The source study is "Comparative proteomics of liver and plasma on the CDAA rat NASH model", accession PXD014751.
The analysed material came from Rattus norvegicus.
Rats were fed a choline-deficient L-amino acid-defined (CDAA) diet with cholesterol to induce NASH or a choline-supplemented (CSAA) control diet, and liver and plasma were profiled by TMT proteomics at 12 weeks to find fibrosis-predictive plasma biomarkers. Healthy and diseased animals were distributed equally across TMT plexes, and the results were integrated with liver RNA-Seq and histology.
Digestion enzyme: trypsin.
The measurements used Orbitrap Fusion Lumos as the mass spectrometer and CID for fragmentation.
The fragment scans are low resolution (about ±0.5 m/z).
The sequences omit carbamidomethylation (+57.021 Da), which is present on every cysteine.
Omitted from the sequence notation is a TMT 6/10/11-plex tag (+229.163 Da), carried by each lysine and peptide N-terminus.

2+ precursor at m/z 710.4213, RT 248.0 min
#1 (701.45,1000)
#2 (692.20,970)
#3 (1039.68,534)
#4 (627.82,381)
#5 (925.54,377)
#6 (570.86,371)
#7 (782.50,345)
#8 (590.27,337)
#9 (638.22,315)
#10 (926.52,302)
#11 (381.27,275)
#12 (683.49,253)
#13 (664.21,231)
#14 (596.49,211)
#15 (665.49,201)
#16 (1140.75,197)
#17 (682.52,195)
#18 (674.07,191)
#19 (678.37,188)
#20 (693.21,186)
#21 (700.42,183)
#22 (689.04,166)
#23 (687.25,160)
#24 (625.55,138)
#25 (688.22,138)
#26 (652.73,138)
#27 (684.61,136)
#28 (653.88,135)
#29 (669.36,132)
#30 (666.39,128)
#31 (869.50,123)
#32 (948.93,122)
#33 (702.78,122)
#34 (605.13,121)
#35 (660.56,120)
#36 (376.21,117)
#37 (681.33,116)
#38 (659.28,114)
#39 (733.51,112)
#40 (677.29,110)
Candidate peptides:
1) VLLGGISGLTGGF: 0.99
Calculated monoisotopic mass: 1418.8336 Da; Error: -3.9 ppm; Bonds covered: 5 of 12; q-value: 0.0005; Protein: Mitochondrial dicarboxylate carrier (Slc25a10, O89035); Position in protein: 102-114; Peptide ends: one end was not made by the enzyme; Order not fixed by the main ion series: V1-G5, G8-L9, G11-F13
Explained peaks: {"381.27": "y4", "638.22": "y7", "669.36": "b5", "782.50": "b6", "869.50": "b7", "1039.68": "b9", "1140.75": "b10", "701.45": "p-H2O++"}